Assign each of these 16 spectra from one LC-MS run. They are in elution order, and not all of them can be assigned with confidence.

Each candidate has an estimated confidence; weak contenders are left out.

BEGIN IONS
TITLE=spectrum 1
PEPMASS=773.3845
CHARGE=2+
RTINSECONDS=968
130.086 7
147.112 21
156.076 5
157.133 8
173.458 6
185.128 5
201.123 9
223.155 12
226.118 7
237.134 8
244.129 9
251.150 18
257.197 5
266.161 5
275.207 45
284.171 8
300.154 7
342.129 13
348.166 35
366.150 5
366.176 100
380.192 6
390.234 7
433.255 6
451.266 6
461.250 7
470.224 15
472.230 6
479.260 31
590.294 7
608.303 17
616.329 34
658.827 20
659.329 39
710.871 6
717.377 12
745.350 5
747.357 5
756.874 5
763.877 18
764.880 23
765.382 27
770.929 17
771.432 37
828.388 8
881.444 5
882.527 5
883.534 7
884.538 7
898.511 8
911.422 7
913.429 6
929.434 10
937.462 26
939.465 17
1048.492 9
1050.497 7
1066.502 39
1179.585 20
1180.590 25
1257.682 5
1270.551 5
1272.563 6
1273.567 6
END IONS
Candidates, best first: unidentified

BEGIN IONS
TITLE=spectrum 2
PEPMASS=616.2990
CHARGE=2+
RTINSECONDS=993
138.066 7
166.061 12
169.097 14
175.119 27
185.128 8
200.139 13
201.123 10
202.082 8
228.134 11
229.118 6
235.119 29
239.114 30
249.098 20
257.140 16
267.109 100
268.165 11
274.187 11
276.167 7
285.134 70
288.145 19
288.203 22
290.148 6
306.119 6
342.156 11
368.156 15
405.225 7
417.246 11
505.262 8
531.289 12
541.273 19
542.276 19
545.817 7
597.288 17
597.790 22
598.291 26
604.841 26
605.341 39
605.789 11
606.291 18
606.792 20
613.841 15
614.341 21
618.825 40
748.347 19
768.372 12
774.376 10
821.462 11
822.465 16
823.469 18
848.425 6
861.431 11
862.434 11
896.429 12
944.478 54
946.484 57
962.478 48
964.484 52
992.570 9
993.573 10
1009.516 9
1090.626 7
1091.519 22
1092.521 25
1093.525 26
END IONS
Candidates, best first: not identified

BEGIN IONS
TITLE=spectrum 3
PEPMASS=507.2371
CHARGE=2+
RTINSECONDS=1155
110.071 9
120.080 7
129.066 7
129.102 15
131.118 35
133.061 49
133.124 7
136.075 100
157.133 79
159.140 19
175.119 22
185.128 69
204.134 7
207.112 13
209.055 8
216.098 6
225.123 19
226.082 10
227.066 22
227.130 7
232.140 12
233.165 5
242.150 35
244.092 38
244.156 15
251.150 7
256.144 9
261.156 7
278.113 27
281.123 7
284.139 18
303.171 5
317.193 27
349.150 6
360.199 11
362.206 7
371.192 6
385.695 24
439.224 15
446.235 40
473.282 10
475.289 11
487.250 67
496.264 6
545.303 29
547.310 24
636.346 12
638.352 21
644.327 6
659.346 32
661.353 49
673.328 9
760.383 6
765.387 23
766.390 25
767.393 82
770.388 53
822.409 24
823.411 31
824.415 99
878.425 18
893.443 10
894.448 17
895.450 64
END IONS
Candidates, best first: {"DQPWPEGGK": "85%"}
Modifications: none
Peaks accounted for:
| m/z | ion |
|---|---|
| 204.134 | y2 |
| 261.156 | y3 |
| 487.250 | y5 |
| 673.328 | y6 |
| 770.388 | y7 |
| 385.695 | y7++ |
| 244.092 | b2 |
| 129.102 | y1-H2O |
| 226.082 | b2-H2O |
| 227.066 | b2-NH3 |
| 216.098 | a2 |

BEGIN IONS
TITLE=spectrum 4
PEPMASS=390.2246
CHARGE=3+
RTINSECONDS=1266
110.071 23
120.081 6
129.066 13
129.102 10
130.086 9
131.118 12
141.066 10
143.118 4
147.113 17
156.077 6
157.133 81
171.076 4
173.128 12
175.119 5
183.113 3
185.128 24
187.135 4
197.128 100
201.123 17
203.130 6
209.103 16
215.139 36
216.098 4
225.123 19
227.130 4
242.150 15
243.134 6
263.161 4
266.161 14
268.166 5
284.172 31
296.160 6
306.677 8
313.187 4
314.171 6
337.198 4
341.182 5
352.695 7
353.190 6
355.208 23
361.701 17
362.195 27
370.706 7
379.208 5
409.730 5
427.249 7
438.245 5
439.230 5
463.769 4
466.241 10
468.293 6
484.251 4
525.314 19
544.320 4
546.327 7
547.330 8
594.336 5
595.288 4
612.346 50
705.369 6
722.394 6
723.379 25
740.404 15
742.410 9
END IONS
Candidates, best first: no confident match

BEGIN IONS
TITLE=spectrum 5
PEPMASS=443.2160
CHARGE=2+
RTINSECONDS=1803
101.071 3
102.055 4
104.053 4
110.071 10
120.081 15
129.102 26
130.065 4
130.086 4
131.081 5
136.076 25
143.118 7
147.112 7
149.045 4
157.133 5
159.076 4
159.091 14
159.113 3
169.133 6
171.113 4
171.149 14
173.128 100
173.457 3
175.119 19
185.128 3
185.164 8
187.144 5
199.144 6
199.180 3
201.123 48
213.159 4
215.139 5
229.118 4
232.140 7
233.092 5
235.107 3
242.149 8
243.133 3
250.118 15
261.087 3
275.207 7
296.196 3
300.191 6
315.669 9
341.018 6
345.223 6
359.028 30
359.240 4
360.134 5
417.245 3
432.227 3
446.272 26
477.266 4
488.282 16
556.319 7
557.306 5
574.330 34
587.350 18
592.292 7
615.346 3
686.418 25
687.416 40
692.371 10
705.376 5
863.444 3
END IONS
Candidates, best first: no confident match
Seems to contain ions of: SIVVAIER, charge 2, m/z 443.77; its peaks: y1 175.119, b2 201.123, b3 300.191, y3 417.245, y4 488.282, y5 587.350, y6 686.418

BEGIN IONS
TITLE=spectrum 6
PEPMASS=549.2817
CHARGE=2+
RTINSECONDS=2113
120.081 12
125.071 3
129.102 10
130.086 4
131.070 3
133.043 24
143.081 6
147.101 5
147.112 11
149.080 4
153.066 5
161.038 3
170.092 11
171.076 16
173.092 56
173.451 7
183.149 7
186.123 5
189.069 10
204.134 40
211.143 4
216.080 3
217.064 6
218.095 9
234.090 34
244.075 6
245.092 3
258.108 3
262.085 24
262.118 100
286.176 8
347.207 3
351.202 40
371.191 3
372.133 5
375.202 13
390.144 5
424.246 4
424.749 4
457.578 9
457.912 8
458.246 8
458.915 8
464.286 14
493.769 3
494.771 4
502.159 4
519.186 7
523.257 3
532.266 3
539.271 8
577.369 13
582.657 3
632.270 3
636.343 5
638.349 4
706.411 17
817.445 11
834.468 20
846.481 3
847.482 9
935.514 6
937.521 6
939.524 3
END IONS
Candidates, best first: unassigned
Seems to contain ions of: C(+57.02)TQELLFGK, charge 2, m/z 548.28; its peaks: y1 147.112, y2 204.134, b2 262.085, y3 351.202, b3 390.144, y4 464.286, b4 519.186, y5 577.369, b5 632.270, y6 706.411, y7 834.468, y8 935.514

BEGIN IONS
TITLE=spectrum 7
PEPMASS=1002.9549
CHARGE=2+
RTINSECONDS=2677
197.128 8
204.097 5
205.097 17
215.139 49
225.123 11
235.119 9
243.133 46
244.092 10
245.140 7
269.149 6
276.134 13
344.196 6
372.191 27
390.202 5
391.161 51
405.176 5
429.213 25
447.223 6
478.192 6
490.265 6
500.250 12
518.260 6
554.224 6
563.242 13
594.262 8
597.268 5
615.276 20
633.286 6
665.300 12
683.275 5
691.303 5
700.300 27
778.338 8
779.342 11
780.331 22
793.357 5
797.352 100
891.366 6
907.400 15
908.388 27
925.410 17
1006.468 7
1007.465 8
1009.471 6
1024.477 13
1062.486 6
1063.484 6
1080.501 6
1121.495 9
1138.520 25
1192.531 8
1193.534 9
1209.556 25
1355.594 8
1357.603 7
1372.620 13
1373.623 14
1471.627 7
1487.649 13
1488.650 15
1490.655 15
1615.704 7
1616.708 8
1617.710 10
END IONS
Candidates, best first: no peptide assigned

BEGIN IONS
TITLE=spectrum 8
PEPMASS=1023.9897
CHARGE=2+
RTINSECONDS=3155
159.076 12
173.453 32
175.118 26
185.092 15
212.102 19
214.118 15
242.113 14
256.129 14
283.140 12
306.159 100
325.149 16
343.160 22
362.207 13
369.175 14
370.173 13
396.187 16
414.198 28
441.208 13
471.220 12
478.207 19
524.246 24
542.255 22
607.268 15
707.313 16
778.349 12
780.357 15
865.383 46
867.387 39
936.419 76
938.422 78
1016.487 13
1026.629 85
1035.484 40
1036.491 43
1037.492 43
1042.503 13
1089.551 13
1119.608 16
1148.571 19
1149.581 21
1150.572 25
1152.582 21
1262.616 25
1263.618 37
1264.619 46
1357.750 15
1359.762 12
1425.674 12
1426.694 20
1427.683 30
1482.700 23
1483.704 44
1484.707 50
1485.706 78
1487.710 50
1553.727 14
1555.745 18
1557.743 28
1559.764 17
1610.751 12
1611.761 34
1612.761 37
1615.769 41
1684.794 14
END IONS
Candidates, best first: none found

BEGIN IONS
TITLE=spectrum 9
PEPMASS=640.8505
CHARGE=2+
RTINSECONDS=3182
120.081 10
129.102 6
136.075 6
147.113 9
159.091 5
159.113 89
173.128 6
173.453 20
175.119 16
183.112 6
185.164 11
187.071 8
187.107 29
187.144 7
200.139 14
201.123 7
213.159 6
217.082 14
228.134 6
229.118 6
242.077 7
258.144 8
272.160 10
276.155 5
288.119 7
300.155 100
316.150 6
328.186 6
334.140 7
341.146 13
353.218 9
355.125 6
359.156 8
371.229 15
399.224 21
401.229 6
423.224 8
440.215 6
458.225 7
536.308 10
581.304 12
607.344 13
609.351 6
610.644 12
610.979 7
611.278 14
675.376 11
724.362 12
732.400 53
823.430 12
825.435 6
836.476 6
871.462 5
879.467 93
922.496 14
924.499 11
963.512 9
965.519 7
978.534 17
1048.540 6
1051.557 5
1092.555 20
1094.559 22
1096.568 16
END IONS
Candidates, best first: no peptide assigned
Seems to contain ions of: DGSVVVLGYTDR, charge 2, m/z 640.83; its peaks: y1 175.119, b4 359.156, b5 458.225, y5 611.278, y6 724.362, y7 823.430, y8 922.496

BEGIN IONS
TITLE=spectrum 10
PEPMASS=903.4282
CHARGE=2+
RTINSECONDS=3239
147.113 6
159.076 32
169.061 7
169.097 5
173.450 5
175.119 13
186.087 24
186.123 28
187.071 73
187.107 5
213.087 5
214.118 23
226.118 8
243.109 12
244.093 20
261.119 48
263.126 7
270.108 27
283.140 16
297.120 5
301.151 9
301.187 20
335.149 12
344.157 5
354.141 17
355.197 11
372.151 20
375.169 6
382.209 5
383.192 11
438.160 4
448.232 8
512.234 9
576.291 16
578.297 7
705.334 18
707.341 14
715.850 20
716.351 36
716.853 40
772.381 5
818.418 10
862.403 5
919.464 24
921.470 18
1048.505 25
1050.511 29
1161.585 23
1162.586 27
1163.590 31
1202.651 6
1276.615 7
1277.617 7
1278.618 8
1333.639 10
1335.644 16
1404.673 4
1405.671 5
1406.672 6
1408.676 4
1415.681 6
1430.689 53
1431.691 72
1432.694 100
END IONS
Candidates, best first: none found

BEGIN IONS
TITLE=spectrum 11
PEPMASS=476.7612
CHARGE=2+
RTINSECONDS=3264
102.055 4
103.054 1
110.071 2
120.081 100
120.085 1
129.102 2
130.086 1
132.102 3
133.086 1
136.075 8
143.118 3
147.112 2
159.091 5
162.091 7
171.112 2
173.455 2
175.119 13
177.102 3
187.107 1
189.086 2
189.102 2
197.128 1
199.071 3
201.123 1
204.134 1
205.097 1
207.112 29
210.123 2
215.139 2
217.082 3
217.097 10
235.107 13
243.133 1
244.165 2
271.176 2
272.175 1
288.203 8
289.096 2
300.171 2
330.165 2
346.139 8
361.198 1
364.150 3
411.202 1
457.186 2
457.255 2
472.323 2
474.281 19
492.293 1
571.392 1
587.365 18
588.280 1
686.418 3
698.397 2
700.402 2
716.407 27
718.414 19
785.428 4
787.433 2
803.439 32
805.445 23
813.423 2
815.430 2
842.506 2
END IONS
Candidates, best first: none found
Seems to contain ions of: FSELWLR, charge 2, m/z 475.76; its peaks: y1 175.119, b2 235.107, y2 288.203, b3 364.150, y3 474.281, y4 587.365, y5 716.407, y6 803.439

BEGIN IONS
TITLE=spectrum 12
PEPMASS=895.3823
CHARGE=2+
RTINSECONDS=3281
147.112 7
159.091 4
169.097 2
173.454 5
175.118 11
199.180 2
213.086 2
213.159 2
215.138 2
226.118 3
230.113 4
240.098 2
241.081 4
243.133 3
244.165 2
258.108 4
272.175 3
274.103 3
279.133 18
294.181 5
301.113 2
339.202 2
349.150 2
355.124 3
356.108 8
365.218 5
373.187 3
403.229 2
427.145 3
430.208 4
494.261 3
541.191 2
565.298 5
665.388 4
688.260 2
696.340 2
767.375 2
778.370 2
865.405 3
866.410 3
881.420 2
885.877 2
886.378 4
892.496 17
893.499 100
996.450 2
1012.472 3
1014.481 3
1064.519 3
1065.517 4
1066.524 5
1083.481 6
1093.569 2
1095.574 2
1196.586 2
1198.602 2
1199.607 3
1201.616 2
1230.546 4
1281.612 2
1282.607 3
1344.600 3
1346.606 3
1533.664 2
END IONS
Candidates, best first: unassigned

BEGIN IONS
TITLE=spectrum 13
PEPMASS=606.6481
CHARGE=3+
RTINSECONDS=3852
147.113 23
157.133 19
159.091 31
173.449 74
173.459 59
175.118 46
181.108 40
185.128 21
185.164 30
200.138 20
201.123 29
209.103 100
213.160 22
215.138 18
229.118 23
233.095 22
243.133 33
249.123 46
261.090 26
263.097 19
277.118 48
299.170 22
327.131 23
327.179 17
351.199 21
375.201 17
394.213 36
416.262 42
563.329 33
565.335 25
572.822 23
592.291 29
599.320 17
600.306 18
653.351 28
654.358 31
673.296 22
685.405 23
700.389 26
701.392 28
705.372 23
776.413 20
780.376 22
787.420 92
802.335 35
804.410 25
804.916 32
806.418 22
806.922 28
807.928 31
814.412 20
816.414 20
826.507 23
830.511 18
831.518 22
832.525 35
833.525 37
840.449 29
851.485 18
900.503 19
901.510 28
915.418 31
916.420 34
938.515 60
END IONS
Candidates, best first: no confident match

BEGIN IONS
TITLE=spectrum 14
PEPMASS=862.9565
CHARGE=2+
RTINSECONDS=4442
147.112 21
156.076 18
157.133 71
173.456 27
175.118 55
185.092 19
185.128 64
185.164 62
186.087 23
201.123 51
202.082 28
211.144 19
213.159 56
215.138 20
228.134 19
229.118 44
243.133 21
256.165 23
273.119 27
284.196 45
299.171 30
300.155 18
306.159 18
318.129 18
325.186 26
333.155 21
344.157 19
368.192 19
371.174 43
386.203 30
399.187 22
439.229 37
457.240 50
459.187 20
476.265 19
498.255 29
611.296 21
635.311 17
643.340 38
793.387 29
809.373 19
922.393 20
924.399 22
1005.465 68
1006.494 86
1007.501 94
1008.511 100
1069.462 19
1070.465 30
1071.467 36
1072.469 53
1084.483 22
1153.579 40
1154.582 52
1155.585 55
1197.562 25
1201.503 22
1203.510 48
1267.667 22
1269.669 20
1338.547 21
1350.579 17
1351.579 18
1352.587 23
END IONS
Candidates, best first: unassigned

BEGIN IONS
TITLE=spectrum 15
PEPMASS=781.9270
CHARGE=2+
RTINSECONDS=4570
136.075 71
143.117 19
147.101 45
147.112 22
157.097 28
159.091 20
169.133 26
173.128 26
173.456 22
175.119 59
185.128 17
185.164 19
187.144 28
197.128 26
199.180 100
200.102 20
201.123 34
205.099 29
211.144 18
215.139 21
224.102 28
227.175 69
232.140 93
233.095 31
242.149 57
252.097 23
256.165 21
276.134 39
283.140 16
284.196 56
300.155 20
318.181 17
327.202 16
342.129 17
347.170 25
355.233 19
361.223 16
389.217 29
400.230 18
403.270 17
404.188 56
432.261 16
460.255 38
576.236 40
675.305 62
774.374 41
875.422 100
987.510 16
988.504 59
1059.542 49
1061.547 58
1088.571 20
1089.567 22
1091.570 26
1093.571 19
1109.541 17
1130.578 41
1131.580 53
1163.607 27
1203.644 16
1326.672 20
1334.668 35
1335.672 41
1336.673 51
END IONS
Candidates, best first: unassigned

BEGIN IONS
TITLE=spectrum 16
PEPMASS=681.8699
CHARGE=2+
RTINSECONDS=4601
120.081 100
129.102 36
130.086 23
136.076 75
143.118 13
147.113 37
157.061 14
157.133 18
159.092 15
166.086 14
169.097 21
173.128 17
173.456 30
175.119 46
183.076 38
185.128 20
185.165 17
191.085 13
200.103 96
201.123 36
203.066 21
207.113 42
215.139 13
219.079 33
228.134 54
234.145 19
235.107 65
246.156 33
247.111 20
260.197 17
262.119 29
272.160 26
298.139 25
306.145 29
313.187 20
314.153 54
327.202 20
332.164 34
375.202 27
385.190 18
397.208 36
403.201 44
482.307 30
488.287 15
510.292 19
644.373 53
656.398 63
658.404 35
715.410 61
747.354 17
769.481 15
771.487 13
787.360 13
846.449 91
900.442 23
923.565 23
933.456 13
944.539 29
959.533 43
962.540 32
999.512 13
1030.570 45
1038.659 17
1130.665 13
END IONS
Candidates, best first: unknown

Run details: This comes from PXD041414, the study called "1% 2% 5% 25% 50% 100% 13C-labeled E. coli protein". The biological material was derived from Escherichia coli. Sample details: material: cells; medium: M9 minimal medium with glucose; extract: TCA-acetone protein extract, FASP tryptic digest; treatment: 13C-glucose labelling; dose: 5% 13C atom abundance. The protease used was trypsin. Peptides were fragmented with HCD and the spectra were recorded on Orbitrap Fusion.